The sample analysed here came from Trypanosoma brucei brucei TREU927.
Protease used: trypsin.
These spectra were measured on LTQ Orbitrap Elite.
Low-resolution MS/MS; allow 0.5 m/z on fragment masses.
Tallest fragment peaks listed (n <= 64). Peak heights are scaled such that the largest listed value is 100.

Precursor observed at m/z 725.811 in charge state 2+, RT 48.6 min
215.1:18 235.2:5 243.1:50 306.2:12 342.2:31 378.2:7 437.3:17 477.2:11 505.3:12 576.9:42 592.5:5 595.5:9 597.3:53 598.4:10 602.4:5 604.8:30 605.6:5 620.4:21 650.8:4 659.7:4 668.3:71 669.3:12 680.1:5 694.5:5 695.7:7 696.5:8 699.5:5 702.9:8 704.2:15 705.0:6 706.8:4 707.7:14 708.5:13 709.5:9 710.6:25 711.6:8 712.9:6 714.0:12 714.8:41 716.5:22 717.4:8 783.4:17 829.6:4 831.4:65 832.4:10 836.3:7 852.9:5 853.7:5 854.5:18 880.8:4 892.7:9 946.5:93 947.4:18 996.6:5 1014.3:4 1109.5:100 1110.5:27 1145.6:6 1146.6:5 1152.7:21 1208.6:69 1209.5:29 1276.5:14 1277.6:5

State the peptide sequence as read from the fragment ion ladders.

The neutral mass is 1449.607 Da for the 2+ precursor at m/z 725.811.

Starting from water plus a proton (19.018), the y series reads from the C-terminus:
y2 306.2: +287.2 = a gap that may be M + R, or T + W (this step gives no order)
y3 437.3: +131.1 = M
y4 597.3: +160.0 = C(+57.02)
y5 668.3: +71.0 = A
y6 831.4: +163.1 = Y
y7 946.5: +115.1 = D
y8 1109.5: +163.0 = Y
y9 1208.6: +99.1 = V
Beyond the last y ion, up to the whole peptide (MH+): 242.0 = a gap that may be E + L/I, or K/Q + N (this step gives no order)

For the b series, read from the N-terminus and start from a proton (1.007):
b2 243.1: +242.1 = a gap that may be E + L/I, or K/Q + N (this step gives no order)
b3 342.2: +99.1 = V
b4 505.3: +163.1 = Y
b5 620.4: +115.1 = D
b6 783.4: +163.0 = Y
b7 854.5: +71.1 = A
b9 1145.6: +291.1 = a gap that may be C(+57.02) + M, or K/Q + Y (this step gives no order)
b10 1276.5: +130.9 = M
Gap between the last b ion and the whole peptide (MH+, less water): 156.1 = R

These steps get as far as <242.1>VYDYAC[+57.0215]MMR, leaving the gaps open.

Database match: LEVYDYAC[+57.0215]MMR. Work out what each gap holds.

242.1: LE, 242.127 by calculation
Its calculated mass is 1449.609 Da, and the precursor gives 1449.607.

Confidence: high
Interpreted peaks:
ion	m/z
y8	1109.5
y7	946.5
y5	668.3
y9	1208.6
y6	831.4
y4	597.3
b2	243.1
b3	342.2
y9^2	604.8
y9 13C	1209.5
y8 13C	1110.5
b5	620.4
b7	854.5
y7 13C	947.4
a2	215.1
b6	783.4
y3	437.3
b10	1276.5
b4	505.3
y2	306.2
y6 13C	832.4
y4 13C	598.4
b7-H2O	836.3
b9	1145.6
b10 13C	1277.6
b9 13C	1146.6
b5-H2O	602.4
b8-H2O	996.6